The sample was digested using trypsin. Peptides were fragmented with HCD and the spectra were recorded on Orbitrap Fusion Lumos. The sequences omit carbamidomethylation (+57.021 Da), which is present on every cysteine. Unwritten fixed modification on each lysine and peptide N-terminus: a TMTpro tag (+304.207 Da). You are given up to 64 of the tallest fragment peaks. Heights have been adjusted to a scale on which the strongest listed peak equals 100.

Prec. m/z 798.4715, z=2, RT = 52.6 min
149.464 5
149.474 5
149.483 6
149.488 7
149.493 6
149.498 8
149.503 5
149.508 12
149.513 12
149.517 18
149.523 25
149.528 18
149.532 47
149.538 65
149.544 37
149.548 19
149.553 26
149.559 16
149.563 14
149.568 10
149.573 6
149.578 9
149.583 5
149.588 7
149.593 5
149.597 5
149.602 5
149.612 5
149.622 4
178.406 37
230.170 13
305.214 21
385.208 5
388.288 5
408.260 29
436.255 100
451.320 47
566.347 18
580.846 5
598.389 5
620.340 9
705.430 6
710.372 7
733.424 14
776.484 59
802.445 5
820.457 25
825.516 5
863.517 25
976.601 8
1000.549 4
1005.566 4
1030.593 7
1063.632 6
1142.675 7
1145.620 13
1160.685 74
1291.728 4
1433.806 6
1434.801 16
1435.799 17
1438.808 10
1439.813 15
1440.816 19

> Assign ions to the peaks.
451.320 y1+ +K, 566.347 y2+ +D, 776.484 y4+ +PI, 863.517 y5+ +S, 976.601 y6+ +L, 1063.632 y7+ +S, 1160.685 y8+ +P, 580.846 y8++, 436.255 b1+ +M, 620.340 b3+ +PS, 733.424 b4+ +L, 820.457 b5+ +S, 1030.593 b7+ +PI, 1145.620 b8+ +D, 1142.675 y8-H2O+, 802.445 b5-H2O+, 408.260 a1+, 705.430 a4+, 385.208 int(PSLS), 305.214 whole tag

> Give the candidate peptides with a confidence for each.
MPSLSPIDK [high]

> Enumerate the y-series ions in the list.
y1, y2, y4, y5, y6, y7 and y8.

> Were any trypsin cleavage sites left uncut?
None were missed.